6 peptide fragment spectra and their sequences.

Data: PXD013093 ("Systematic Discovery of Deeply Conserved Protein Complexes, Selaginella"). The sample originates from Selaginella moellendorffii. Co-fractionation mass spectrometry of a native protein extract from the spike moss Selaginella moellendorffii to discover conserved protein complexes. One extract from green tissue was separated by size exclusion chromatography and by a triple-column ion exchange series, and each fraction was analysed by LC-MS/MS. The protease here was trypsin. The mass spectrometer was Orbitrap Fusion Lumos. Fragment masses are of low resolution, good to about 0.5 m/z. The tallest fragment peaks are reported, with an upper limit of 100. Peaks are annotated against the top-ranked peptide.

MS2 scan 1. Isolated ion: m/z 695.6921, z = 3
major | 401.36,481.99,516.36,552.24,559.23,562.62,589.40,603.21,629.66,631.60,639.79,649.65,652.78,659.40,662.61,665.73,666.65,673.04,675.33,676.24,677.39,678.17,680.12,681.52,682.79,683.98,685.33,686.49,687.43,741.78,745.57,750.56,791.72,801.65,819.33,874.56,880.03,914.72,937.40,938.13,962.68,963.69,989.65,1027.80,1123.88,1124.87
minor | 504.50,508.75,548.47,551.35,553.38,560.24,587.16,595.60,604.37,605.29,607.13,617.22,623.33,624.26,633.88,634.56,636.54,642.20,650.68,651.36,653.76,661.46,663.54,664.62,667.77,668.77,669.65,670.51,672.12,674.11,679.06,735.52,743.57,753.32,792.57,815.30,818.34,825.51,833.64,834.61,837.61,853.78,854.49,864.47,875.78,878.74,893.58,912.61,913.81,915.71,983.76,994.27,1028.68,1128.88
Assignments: [(504.50, "y4"), (750.56, "y6"), (962.68, "y8"), (481.99, "y8++"), (673.04, "y12++"), (815.30, "y14++"), (937.40, "y16++"), (1123.88, "b10"), (562.62, "b10++"), (791.72, "b14++"), (963.69, "y8 isotope"), (1124.87, "b10 isotope")]
Proposed sequence: VLDEQRPGEVPDFVEVTR
Conf.: confident

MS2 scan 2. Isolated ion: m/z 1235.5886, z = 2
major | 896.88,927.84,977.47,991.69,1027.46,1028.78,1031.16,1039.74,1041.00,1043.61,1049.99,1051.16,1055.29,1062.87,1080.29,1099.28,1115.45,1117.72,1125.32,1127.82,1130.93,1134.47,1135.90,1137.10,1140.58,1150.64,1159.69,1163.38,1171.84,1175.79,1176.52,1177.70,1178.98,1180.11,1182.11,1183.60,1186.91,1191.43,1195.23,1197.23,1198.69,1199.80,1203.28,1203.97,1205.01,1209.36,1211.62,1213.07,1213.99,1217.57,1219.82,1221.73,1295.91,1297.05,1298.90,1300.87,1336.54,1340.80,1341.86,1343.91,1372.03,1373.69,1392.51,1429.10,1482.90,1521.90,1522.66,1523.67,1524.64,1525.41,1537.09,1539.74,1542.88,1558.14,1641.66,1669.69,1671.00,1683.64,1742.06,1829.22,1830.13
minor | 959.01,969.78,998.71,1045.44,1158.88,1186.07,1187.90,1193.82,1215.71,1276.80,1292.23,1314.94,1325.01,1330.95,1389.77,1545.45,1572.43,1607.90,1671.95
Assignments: [(1130.93, "y10"), (1300.87, "y12"), (1372.03, "y13"), (1429.10, "y14"), (1558.14, "y15"), (1671.00, "y16"), (1742.06, "y17"), (1829.22, "y18"), (1671.95, "y16 isotope"), (1830.13, "y18 isotope")]
Proposed sequence: NSPDDLSALEGAAVSYAELGEYAK
Conf.: probable

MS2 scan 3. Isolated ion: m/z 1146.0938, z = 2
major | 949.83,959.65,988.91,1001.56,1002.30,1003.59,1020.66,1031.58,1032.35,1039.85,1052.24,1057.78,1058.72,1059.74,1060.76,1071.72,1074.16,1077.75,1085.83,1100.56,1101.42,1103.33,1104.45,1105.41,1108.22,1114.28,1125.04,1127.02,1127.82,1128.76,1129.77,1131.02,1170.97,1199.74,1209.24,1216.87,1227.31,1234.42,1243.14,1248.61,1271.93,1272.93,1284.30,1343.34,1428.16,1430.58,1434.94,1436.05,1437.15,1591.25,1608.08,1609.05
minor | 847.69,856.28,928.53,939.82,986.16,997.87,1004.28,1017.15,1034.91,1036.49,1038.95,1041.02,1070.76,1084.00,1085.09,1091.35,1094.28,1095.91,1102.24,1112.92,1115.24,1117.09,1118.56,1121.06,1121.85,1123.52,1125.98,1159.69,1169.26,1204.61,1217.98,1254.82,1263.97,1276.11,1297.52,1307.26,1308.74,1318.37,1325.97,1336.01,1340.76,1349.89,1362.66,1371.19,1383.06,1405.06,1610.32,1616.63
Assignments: [(1057.78, "y10"), (1170.97, "y11"), (1271.93, "y12"), (1428.16, "y14"), (1020.66, "b10"), (1121.85, "b11"), (1254.82, "y12-NH3"), (1003.59, "b10-NH3"), (1216.87, "b12-H2O"), (1058.72, "y10 isotope"), (1217.98, "b12-H2O isotope"), (1272.93, "y12 isotope")]
Proposed sequence: SSAEVLNYGVTLPGDASQELLK
Conf.: probable

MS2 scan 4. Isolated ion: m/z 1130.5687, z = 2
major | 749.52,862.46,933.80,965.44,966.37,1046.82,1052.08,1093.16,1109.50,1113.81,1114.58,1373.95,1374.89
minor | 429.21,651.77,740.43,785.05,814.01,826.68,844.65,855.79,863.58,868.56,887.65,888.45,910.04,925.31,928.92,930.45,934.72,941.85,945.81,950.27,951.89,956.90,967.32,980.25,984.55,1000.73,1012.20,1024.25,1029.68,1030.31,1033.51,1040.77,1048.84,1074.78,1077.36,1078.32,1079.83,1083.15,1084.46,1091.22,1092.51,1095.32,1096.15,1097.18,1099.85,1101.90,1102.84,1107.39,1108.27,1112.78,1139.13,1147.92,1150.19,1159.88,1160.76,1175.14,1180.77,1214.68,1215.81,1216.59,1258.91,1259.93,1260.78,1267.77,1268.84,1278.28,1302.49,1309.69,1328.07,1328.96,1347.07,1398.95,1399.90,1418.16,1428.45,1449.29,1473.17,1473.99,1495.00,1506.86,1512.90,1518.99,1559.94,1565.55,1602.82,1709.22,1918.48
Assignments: [(749.52, "y7"), (862.46, "y8"), (933.80, "y9"), (1046.82, "y10"), (1159.88, "y11"), (1258.91, "y12"), (1373.95, "y13"), (1473.17, "y14"), (965.44, "y18++"), (429.21, "b4"), (887.65, "b8"), (1214.68, "b11"), (1398.95, "b13"), (844.65, "y8-H2O"), (984.55, "b9-H2O"), (1309.69, "b12-H2O"), (863.58, "y8 isotope"), (934.72, "y9 isotope"), (1259.93, "y12 isotope"), (1473.99, "y14 isotope")]
Proposed sequence: SDEPPDFVDVLLALTLEDGSK
Conf.: confident

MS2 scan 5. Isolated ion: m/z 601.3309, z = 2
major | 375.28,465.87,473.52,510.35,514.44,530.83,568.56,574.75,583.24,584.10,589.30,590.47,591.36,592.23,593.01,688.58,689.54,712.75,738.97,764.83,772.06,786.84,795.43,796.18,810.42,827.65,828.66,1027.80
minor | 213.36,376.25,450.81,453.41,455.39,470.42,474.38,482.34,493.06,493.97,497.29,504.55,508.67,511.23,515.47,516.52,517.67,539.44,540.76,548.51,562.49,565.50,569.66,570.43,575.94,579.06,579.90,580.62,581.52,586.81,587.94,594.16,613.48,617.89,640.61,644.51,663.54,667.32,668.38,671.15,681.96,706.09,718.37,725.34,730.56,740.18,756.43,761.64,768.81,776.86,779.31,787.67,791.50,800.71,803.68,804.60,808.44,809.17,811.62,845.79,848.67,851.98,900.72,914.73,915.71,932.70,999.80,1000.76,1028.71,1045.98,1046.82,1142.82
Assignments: [(375.28, "y3"), (589.30, "y5"), (688.58, "y6"), (803.68, "y7"), (932.70, "y8"), (514.44, "b4"), (613.48, "b5"), (712.75, "b6"), (827.65, "b7"), (914.73, "b8"), (1027.80, "b9"), (497.29, "b4-NH3"), (810.42, "b7-NH3"), (592.23, "parent-H2O++"), (376.25, "y3 isotope"), (515.47, "b4 isotope"), (590.47, "y5 isotope"), (689.54, "y6 isotope"), (828.66, "b7 isotope"), (1028.71, "b9 isotope")]
Proposed sequence: RLEDVVDSIR
Conf.: confident

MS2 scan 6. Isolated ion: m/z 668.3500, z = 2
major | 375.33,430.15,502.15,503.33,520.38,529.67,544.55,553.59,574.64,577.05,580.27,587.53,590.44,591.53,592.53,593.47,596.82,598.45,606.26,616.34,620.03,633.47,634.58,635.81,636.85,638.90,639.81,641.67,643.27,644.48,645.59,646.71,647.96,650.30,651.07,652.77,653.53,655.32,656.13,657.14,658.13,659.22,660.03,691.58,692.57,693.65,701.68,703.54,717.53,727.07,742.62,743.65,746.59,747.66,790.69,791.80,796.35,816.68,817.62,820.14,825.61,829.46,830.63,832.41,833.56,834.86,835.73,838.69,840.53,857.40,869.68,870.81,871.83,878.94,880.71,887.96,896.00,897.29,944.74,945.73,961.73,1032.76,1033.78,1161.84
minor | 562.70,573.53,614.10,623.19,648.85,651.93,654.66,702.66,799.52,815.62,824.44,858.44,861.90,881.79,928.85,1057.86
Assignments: [(375.33, "y3"), (590.44, "y5"), (703.54, "y6"), (816.68, "y7"), (944.74, "y8"), (520.38, "b4"), (633.47, "b5"), (746.59, "b6"), (833.56, "b7"), (961.73, "b8"), (1032.76, "b9"), (503.33, "b4-NH3 or y4"), (659.22, "parent-H2O++"), (591.53, "y5 isotope"), (634.58, "b5 isotope"), (747.66, "b6 isotope"), (817.62, "y7 isotope"), (945.73, "y8 isotope"), (1033.78, "b9 isotope")]
Proposed sequence: DYLQLISQAER
Conf.: confident